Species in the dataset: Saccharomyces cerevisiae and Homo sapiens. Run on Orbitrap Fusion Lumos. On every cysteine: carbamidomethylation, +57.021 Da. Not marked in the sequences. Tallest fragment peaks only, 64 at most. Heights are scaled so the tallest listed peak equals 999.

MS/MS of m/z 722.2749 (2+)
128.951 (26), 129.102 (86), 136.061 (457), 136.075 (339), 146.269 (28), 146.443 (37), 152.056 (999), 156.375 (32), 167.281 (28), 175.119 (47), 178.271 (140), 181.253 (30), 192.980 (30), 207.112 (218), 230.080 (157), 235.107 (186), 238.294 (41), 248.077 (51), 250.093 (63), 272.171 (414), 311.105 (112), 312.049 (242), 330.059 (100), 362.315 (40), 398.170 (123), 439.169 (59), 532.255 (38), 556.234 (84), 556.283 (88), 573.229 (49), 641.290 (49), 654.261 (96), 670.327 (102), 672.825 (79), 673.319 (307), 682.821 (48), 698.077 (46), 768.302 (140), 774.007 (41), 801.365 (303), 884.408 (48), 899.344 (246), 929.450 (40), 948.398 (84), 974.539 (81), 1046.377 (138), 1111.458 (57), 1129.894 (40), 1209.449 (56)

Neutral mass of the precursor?
In daltons, 1442.535, from (m/z − 1.00728) × 2.

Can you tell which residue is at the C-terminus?
It is arginine (R).

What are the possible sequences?
1) YAYM[Oxidation]MNSQS[Phospho]PR (almost certain, 98%)

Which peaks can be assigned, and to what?
136.075  imm(Y)
175.119  y(1)
207.112  a(2)
235.107  b(2)
272.171  y(2)
311.105  int YM[Oxidation]
398.170  b(3)
439.169  y(3)
556.234  y(9)-H3PO4(2+)
556.283  y(5)-H3PO4
654.261  y(5)
670.327  y(6)-H3PO4
768.302  y(6)
801.365  y(7)-H3PO4
899.344  y(7)
948.398  y(8)-H3PO4
1046.377  y(8)
1111.458  y(9)-H3PO4
1209.449  y(9)

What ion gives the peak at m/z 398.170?
The peak at m/z 398.170 is the ion b(3), which here means the first 3 residues (YAY), charge 1+.

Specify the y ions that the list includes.
y1, y2, y3, y5, y6, y7, y8 and y9.

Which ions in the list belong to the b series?
b2 and b3.

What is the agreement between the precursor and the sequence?
The expected m/z is 722.2753, making the error -0.5 ppm.